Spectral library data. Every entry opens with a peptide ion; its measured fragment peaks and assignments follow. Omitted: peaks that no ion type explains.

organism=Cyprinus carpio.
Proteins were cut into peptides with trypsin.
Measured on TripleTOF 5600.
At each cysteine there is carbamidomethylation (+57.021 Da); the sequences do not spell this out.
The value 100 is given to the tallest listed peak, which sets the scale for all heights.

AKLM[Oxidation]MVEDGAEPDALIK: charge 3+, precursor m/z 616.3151
102.056 14 Imm-E
260.196 8 y(2)
284.126 24 internal-PDA
300.156 10 internal-DAL
328.703 24 y(6)^2
373.281 10 y(3)
396.261 6 b(4)-CH4SO
397.207 19 internal-PDAL
444.322 18 y(4)
460.254 6 b(4)
491.240 6 internal-LM[Oxidation]MV
527.303 9 b(5)-CH4SO
559.343 16 y(5)
591.305 13 b(5)
656.402 100 y(6)
690.373 13 b(6)
767.444 19 y(7)-H2O
785.444 31 y(7)
856.477 10 y(8)
870.435 6 b(8)-CH4SO
913.505 9 y(9)
991.455 14 b(9)
1028.544 5 y(10)
1062.495 17 b(10)
1139.571 3 y(11)-H2O
1191.526 6 b(11)
Certainty: fairly confident
Close rivals: AKLMM[Oxidation]VEDGAEPDALIK, doubtful

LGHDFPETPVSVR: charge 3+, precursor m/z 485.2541
120.081 22 Imm-F
197.128 17 internal-PV
253.093 13 internal-HD
279.172 26 y(5)^2
284.163 22 internal-PVS
310.115 16 internal-GHD
344.192 18 y(3)-NH3
361.216 53 y(3)
423.205 36 b(4)
460.288 45 y(4)
557.337 100 y(5)
570.270 70 b(5)
658.388 21 y(6)
667.320 21 b(6)
796.355 57 b(7)
879.391 22 b(8)-H2O
1128.561 9 y(10)-H2O
Certainty: confident